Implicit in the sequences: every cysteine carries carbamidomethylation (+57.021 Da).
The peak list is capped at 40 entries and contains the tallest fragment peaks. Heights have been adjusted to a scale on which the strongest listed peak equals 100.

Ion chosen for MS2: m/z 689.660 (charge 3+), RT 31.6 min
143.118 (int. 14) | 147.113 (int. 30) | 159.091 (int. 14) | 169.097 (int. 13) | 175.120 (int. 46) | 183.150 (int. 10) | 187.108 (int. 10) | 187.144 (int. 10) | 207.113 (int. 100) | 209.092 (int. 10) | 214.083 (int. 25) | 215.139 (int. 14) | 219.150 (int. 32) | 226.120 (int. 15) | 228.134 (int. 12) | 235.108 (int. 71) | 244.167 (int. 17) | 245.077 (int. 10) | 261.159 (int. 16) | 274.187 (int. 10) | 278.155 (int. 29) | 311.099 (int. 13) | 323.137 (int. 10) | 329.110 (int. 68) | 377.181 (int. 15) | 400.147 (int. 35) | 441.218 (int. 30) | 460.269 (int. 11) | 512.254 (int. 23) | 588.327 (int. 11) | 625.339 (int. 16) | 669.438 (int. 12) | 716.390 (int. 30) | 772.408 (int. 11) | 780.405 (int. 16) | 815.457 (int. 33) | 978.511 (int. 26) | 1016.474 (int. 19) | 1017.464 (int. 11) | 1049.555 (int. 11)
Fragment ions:
* 147.11 = y1
* 278.16 = y2
* 441.22 = y3
* 512.25 = y4
* 625.34 = y5
* 772.41 = y6
* 1016.47 = y8
* 235.11 = b2
* 207.11 = a2
Putative IDs:
1. YAVDNKM(+15.99)NVDEFLAYMK	very high
Modified residues: oxidation on M7 | Matched intensity: 36% | Bonds covered: 8 of 16 | From protein: ATP citrate lyase, alpha subunit (aclA, A0A0K2G940) | Taxon: Nitrospira moscoviensis | Order taken from the database: Y1-A2, V3-V9, D10-E11

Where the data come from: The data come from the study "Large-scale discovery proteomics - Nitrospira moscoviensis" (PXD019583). The sample was sourced from Nitrospira moscoviensis. The digest was prepared with trypsin. Mass spectrometer: Q Exactive.